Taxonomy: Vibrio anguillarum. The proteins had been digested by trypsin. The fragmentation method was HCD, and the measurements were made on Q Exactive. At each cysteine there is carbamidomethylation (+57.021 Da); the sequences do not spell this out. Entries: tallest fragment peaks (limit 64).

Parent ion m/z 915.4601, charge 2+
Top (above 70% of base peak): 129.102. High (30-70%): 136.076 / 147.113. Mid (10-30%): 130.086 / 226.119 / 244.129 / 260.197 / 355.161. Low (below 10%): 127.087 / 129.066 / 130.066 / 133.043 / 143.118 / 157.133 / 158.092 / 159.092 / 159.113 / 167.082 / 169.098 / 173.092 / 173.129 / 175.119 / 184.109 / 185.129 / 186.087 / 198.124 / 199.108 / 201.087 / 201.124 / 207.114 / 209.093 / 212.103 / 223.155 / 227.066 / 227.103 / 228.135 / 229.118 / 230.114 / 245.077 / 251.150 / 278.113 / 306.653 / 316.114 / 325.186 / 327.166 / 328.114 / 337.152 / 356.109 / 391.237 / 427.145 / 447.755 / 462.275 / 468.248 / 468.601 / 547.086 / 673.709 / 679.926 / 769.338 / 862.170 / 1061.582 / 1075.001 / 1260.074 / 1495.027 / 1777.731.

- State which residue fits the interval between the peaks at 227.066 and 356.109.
  The difference is 129.043, which corresponds to glutamate (E), residue mass 129.043.

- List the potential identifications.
  1) [-17.0265]-QDEADKVWQTALAMLK (99%)

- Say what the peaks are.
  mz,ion
147.113,y1 +K
260.197,y2 +L
391.237,y3 +M
462.275,y4 +A
1061.582,y9
227.066,b2 +[-17.0265]-QD
356.109,b3 +E
427.145,b4 +A
769.338,b7 +DKV
129.102,y1-H2O
130.086,y1-NH3
328.114,a3
316.114,internal DEA
159.092,Imm-W

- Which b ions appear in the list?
  b2, b3, b4 and b7.

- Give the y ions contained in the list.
  y1, y2, y3, y4 and y9.